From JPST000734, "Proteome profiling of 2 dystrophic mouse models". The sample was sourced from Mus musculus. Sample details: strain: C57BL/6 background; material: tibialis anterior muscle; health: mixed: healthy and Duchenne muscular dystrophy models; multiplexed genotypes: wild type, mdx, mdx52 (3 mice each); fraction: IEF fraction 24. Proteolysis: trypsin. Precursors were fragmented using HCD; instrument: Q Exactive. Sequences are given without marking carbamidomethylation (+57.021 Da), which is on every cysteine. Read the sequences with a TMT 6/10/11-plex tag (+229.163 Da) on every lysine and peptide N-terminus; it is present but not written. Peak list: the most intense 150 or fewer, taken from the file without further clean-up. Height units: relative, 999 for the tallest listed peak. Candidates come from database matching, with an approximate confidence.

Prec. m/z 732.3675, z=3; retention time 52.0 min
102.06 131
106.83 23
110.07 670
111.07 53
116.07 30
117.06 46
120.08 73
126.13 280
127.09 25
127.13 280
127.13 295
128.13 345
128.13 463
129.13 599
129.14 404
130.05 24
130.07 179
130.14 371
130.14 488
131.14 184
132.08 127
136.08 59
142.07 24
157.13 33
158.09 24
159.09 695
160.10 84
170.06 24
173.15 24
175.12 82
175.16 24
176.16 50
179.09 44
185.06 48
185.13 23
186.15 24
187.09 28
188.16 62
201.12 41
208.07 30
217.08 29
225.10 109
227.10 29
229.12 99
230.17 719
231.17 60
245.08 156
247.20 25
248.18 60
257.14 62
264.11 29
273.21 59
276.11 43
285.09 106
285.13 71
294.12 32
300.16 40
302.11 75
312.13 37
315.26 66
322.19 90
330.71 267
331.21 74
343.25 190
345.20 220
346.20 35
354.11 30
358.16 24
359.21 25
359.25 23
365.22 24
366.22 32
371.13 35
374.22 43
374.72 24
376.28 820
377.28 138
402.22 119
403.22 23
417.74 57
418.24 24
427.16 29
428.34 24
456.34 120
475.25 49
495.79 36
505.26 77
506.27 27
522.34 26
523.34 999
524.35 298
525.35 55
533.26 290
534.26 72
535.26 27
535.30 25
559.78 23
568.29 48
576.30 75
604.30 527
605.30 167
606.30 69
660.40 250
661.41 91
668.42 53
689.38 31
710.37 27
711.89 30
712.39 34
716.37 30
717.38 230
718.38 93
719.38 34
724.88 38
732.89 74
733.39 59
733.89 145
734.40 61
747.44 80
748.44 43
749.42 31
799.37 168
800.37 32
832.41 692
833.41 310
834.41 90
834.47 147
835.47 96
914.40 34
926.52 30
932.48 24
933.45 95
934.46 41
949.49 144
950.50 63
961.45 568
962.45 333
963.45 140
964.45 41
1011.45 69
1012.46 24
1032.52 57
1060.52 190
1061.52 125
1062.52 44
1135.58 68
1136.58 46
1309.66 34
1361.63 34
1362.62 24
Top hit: DGMALDEVWDSSHFK
Probability correct: 99%
Lower-ranked matches: none
Mods: only the fixed ones
Formula: C92[13C]8H149N21[15N]2O30S
Error: +1.6 ppm
Ion assignments:
102.06,E immonium
110.07,H immonium
111.07,H immonium 13C
120.08,F immonium
126.13,tag reporter
127.13,tag reporter
127.13,tag reporter
128.13,tag reporter
128.13,tag reporter
129.13,tag reporter
129.14,tag reporter
130.14,tag reporter
130.14,tag reporter
131.14,tag reporter
157.13,internal AL-CO
159.09,W immonium
160.10,W immonium 13C
185.13,internal AL
201.12,internal LD-CO
217.08,internal DE-CO
225.10,internal SH
229.12,internal LD
230.17,intact tag
231.17,intact tag 13C
245.08,internal DE
257.14,internal HF-CO
285.13,internal HF
294.12,internal SSH-H2O
300.16,internal ALD
302.11,internal WD
312.13,internal SSH
330.71,y3++
331.21,y3++ 13C
345.20,b1+
346.20,b1+ 13C
358.16,internal LDE
359.25,y1-NH3+
365.22,y4-H2O++
374.22,y4++
374.72,y4++ 13C
376.28,y1+
377.28,y1+ 13C
402.22,b2+
403.22,b2+ 13C
417.74,y5++
418.24,y5++ 13C
427.16,internal DSSH
475.25,y6++
505.26,a3+
506.27,a3+ 13C
523.34,y2+
524.35,y2+ 13C
525.35,y2+ 13C2
533.26,b3+
534.26,b3+ 13C
559.78,y7-NH3++
568.29,y7++
576.30,a4+
604.30,b4+
605.30,b4+ 13C
606.30,b4+ 13C2
660.40,y3+
661.41,y3+ 13C
689.38,a5+
717.38,b5+
718.38,b5+ 13C
719.38,b5+ 13C2
747.44,y4+
748.44,y4+ 13C
832.41,b6+
833.41,b6+ 13C
834.41,b6+ 13C2
834.47,y5+
835.47,y5+ 13C
933.45,a7+
934.46,a7+ 13C
949.49,y6+
950.50,y6+ 13C
961.45,b7+
962.45,b7+ 13C
963.45,b7+ 13C2
964.45,b7+ 13C3
1032.52,a8+
1060.52,b8+
1061.52,b8+ 13C
1062.52,b8+ 13C2
1135.58,y7+
1136.58,y7+ 13C
1361.63,b10+